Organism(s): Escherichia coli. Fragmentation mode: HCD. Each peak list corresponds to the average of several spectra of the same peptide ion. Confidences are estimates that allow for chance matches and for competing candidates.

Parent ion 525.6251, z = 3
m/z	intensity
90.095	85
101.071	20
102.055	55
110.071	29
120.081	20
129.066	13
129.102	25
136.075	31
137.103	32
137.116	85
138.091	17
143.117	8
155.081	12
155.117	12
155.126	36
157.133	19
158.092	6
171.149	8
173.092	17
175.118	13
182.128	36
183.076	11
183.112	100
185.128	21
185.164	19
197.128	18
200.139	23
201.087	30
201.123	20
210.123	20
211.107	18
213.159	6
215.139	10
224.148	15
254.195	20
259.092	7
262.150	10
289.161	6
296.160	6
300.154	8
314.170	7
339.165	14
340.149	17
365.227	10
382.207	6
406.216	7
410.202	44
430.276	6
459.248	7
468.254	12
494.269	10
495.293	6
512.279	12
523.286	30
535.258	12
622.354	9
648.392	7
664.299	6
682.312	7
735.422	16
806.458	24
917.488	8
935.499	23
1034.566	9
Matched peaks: 101.071 is a1 | 102.055 is imm. E | 137.116 is y1-H2O | 155.126 is y1 | 200.139 is a2 | 210.123 is b2-H2O | 211.107 is b2-NH3 | 254.195 is y2 | 296.160 is int(EAL-H2O) | 300.154 is int(VEA) | 314.170 is int(EAL) | 339.165 is b3-H2O | 340.149 is b3-NH3 | 365.227 is y3-H2O | 410.202 is b4-H2O | 459.248 is y8-H2O²⁺ | 468.254 is y8²⁺ | 494.269 is y4-H2O | 512.279 is y4 | 523.286 is b5-H2O | 622.354 is b6-H2O | 648.392 is y5 | 735.422 is y6 | 806.458 is y7 | 917.488 is y8-H2O | 935.499 is y8 | 1034.566 is y9
Proposed peptide: QVEALVEASK(+8.01)EEVK(+8.01)
Estimated confidence: almost certain
Modified residues: a heavy SILAC label on K10 and a heavy SILAC label on K14
Formula: C55[13C]12H115N13[15N]4O25
Calculated monoisotopic mass: 1573.8534 Da
Intensity explained: 44%
Cleavages seen: 8 of 13
Protein: Methionine--tRNA ligase (metG, P00959)